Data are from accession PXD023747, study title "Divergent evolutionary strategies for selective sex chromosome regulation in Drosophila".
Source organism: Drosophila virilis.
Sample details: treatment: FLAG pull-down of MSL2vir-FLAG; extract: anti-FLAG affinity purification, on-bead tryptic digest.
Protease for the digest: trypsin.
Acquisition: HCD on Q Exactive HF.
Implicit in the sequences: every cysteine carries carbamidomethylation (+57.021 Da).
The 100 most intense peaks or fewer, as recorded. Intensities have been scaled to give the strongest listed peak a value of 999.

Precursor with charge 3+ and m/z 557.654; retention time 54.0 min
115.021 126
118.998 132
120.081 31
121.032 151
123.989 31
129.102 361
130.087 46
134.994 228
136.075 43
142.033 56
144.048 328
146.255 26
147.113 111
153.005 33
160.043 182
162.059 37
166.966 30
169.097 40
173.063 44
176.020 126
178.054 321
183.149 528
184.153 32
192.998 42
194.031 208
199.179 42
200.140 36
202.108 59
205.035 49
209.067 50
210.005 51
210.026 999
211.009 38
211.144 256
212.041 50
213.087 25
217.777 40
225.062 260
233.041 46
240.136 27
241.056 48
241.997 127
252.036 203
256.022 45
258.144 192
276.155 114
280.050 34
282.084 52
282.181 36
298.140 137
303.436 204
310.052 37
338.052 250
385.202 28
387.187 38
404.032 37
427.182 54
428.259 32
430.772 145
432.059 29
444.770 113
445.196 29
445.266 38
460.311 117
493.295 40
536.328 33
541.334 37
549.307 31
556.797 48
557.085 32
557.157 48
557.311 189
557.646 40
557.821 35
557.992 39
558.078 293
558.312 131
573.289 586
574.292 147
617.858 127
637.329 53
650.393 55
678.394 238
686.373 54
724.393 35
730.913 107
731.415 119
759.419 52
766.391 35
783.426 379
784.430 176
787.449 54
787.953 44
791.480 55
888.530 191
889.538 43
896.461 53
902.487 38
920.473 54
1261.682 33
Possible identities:
#1 PLAKDLLHPLPAEEK (very strong)
Molecular formula: C77H127N19O22
Monoisotopic mass: 1669.9403 Da
Explained intensity: 36%
Bond coverage: 9 of 14
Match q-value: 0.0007
Source protein: 40S ribosomal protein S27 (Dvir\GJ24684, B4M0L3)
Stretches of unproven order: D5-H8, P11-E13
Assignments: 129.102 y1-H2O+; 130.087 y1-NH3+; 147.113 y1+; 183.149 a2+; 184.153 a2+ 13C; 211.144 b2+; 258.144 y2-H2O+; 276.155 y2+; 282.181 b3+; 298.140 internal-PAE; 387.187 y3-H2O+; 427.182 internal-PAEE; 444.770 b8++; 493.295 b9++; 573.289 y5+; 574.292 y5+ 13C; 686.373 y6+; 730.913 y13++; 731.415 y13++ 13C; 783.426 y7+; 784.430 y7+ 13C; 787.449 y14++; 787.953 y14++ 13C; 888.530 b8+; 889.538 b8+ 13C; 1261.682 y11+